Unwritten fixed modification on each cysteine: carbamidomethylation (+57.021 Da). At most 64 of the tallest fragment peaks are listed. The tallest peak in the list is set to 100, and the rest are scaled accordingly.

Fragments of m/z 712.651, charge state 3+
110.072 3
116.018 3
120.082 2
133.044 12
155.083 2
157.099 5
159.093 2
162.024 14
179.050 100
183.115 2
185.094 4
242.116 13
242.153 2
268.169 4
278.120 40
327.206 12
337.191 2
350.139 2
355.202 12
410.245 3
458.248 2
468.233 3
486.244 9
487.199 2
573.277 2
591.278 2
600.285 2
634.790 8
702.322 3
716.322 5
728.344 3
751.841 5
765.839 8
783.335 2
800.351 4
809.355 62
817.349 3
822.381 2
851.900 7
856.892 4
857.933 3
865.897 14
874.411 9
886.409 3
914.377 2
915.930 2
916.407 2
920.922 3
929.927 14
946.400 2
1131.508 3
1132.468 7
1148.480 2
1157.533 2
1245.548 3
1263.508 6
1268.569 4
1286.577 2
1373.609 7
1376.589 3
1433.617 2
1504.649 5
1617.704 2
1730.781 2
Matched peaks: 179.050 (y_1); 278.120 (y_2); 185.094 (b_2); 242.116 (b_3); 355.202 (b_4); 486.244 (b_5); 573.277 (b_6); 702.322 (b_7); 817.349 (b_8); 1131.508 (b_11); 1268.569 (b_12); 634.790 (b_12++); 716.322 (b_13++); 751.841 (b_14++); 1617.704 (b_15); 809.355 (b_15++); 1730.781 (b_16); 865.897 (b_16++); 929.927 (b_17++); 337.191 (b_4-H2O); 468.233 (b_5-H2O); 800.351 (b_15-H2O++); 856.892 (b_16-H2O++); 920.922 (b_17-H2O++); 157.099 (a_2); 327.206 (a_4); 458.248 (a_5); 155.083 (internal PG); 242.153 (internal IQ); 268.169 (internal PGL); 350.139 (internal YAD); 487.199 (internal HYAD); 110.072 (Imm-H); 133.044 (Imm-C(cam))
What it could be:
  SPGLMSEDSNLHYADIQVC (very high, 99%)
Elemental formula: C89H138N24O33S2; Explained intensity: 76%; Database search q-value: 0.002; Source protein: Uncharacterized protein C11orf52 (C11orf52, Q96A22); Position in protein: 66-84; Protein's organism: Homo sapiens; Neutral mass: 2134.931 Da; Specificity: one end was not made by the enzyme; Stretches of unproven order: S1-P2, S9-L11

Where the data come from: The sample analysed here came from Homo sapiens. Experimental condition: strain: HEK293T; material: cells. Cleaved with trypsin. The instrument used was Orbitrap Fusion Lumos.